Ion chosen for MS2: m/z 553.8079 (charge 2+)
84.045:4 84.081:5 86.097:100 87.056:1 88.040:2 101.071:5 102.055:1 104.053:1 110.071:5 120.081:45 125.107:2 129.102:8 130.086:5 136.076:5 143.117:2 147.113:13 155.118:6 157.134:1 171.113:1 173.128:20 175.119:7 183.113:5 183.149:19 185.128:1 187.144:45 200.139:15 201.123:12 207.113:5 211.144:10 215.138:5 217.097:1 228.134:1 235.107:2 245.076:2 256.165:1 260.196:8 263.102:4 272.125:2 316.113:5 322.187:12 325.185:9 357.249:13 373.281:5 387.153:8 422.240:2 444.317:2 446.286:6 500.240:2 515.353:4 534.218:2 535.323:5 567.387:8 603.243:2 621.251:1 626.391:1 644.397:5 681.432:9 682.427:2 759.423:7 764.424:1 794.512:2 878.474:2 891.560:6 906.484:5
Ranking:
- TVDFSPSLIK, highly likely, 95%
PTMs: none
Chemical formula: C51H83N11O16
Calculated mass: 1105.6019 Da
Precursor error: -0.6 ppm
Intensity explained: 50%
Bonds covered: 5 of 9
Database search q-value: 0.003
Protein: Conjugal transfer transcriptional regulator TraJ (traJ, A0A8F6N921)
Location: 85-94
Fragment ions: 147.113 -> y1, 260.196 -> y2, 373.281 -> y3, 644.397 -> y6, 906.484 -> y8, 201.123 -> b2, 129.102 -> y1-H2O, 130.086 -> y1-NH3, 626.391 -> y6-H2O, 183.113 -> b2-H2O, 173.128 -> a2, 207.113 -> internal FS-CO, 217.097 -> internal FS-H2O, 235.107 -> internal FS, 263.102 -> internal DF, 272.125 -> internal SPS, 84.081 -> imm(K-NH3), 86.097 -> imm(L/I), 88.040 -> imm(D), 120.081 -> imm(F)
Likely co-fragmented peptide: TLPLNPLPLK/2 at m/z 553.35, with 215.138 -> b2, 357.249 -> y3, 567.387 -> y5, 681.432 -> y6, 794.512 -> y7, 891.560 -> y8

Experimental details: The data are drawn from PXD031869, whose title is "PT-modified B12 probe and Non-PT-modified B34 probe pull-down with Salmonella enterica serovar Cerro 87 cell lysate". Sample source (organism): Salmonella enterica subsp. enterica serovar Cerro. Proteins were proteolysed with trypsin. Data were collected on Q Exactive.